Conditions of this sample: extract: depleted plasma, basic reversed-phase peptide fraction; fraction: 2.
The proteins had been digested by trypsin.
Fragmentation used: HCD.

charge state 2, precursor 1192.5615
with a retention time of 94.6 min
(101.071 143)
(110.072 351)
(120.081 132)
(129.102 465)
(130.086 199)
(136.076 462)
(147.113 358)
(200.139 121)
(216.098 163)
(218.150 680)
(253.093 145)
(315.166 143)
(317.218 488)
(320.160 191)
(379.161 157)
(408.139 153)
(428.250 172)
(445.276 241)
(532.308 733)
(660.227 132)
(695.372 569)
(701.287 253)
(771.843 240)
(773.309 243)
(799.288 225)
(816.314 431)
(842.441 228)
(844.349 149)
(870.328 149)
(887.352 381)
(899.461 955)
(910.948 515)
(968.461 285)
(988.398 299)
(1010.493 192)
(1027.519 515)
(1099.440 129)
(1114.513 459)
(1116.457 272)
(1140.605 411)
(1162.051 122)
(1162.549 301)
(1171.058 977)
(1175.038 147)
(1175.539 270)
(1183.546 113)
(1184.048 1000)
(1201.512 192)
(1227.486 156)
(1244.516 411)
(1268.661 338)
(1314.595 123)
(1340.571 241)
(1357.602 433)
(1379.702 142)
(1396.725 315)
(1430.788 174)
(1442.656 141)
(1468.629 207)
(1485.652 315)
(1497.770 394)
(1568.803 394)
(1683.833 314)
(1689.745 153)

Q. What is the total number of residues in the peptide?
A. Residues: 20.

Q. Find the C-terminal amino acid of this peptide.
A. That is lysine (K).

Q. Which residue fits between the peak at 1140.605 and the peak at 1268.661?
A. The gap comes to 128.056. The residue that fits is glutamine (Q), residue mass 128.059.

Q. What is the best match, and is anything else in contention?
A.
  (carb)-IYEDHDATQQLQGFYSQVAK (99%)

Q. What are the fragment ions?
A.
- 101.071: immonium Q
- 110.072: immonium H
- 120.081: immonium F
- 129.102: a1
- 130.086: y1-NH3
- 136.076: immonium Y
- 147.113: y1
- 200.139: y2-H2O
- 216.098: internal SQ
- 218.150: y2
- 253.093: internal DH
- 315.166: internal SQV
- 317.218: y3
- 320.160: b2
- 379.161: internal YSQ
- 408.139: internal YED
- 428.250: y4-NH3
- 445.276: y4
- 532.308: y5
- 695.372: y6
- 701.287: b5
- 771.843: b13++
- 816.314: b6
- 842.441: y7
- 887.352: b7
- 899.461: y8
- 910.948: y16++
- 968.461: y17++
- 988.398: b8
- 1010.493: y9-NH3
- 1027.519: y9
- 1099.440: b9-NH3
- 1114.513: y19++
- 1116.457: b9
- 1140.605: y10
- 1183.546: precursor-H2O++
- 1184.048: precursor-NH3++
- 1227.486: b10-NH3
- 1244.516: b10
- 1268.661: y11
- 1340.571: b11-NH3
- 1357.602: b11
- 1379.702: y12-NH3
- 1396.725: y12
- 1468.629: b12-NH3
- 1485.652: b12
- 1497.770: y13
- 1568.803: y14
- 1683.833: y15
- 1689.745: b14

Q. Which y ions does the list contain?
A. y1, y2, y3, y4, y5, y6, y7, y8, y9, y10, y11, y12, y13, y14, y15, y16, y17 and y19.

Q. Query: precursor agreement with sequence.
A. A theoretical m/z of 1192.5613 puts the error at +0.2 ppm.

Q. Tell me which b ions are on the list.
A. b2, b5, b6, b7, b8, b9, b10, b11, b12, b13 and b14.